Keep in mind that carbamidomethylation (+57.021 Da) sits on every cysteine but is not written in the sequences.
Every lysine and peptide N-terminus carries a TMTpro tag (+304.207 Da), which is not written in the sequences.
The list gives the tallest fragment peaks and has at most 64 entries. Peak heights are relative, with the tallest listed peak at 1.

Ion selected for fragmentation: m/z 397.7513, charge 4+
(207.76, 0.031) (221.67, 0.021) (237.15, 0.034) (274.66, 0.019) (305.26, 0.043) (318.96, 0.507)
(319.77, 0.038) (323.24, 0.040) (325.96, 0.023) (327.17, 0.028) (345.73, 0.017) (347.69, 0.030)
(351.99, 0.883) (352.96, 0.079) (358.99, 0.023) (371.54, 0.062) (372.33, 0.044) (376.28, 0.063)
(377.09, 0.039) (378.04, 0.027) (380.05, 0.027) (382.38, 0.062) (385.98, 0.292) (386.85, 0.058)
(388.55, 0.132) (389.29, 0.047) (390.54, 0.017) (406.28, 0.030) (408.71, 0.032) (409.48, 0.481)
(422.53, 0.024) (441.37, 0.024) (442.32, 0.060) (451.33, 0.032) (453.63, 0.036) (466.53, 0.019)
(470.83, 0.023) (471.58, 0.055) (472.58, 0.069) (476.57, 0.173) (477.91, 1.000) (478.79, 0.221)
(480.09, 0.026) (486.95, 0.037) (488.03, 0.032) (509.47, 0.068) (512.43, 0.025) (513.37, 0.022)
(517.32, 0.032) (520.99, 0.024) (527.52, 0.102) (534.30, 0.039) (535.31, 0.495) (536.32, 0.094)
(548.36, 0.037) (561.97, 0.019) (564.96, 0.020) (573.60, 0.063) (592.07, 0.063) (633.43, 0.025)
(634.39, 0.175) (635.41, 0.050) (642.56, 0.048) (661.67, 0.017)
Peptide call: TEVHIRPK - very strong
Mods: only the fixed ones
Calculated monoisotopic mass: 1586.9754 Da
Cleavages seen: 6 of 7
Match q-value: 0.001
Observed mass: 1586.976 Da
Stretches of unproven order: I5-R6
Interpreted peaks: {"318.96": "y5 3+", "351.99": "y6 3+", "385.98": "b4 2+", "406.28": "b1", "409.48": "y4 2+", "451.33": "y1", "477.91": "y5 2+", "527.52": "y6 2+", "535.31": "b2", "536.32": "b2 13C", "548.36": "y2", "634.39": "b3", "635.41": "b3 13C"}

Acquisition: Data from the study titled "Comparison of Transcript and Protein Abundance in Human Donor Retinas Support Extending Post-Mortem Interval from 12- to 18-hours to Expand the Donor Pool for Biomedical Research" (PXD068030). Derived from Homo sapiens. Sample conditions: material: retina (macular punch inferior to fovea); mixed in multiplex: post-mortem interval 12 h and 18 h, 7 donors; fraction: high pH fraction 25% acetonitrile. Protease for the digest: trypsin. Run on Orbitrap Eclipse, fragmented with CID. MS2 resolution: low (0.5 m/z tolerance).